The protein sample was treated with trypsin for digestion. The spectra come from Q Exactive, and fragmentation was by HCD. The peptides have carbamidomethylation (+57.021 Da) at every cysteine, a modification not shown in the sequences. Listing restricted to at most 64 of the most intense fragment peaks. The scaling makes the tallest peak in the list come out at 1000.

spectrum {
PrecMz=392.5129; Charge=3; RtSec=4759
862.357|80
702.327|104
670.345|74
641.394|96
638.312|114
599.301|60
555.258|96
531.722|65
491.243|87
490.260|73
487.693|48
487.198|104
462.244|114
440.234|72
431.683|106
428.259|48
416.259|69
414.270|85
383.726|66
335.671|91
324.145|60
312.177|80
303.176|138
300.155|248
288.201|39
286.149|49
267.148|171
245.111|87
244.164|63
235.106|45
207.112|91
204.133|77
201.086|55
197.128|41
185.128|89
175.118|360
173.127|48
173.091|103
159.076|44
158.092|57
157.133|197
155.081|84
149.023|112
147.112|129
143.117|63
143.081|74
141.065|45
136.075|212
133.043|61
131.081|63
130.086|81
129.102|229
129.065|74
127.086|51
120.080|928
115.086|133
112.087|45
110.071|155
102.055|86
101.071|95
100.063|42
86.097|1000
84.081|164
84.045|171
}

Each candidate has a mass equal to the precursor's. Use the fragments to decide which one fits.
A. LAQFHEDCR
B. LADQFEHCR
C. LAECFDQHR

Final answer: C, LAECFDQHR.

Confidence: very strong, 99%
Peak identities: {"imm(E-H2O)": 84.045, "imm(L/I)": 86.097, "imm(Q)": 101.071, "imm(E)": 102.055, "imm(H)": 110.071, "imm(R-NH3)": 112.087, "imm(F)": 120.080, "imm(C(cam))": 133.043, "a2": 157.133, "y1-NH3": 158.092, "int AE-CO": 173.091, "y1": 175.118, "b2": 185.128, "int AE": 201.086, "y2": 312.177, "y6^2": 431.683, "y3": 440.234, "y7-H2O^2": 487.198, "y7-NH3^2": 487.693, "y8^2": 531.722, "y4": 555.258, "y5": 702.327, "y6": 862.357}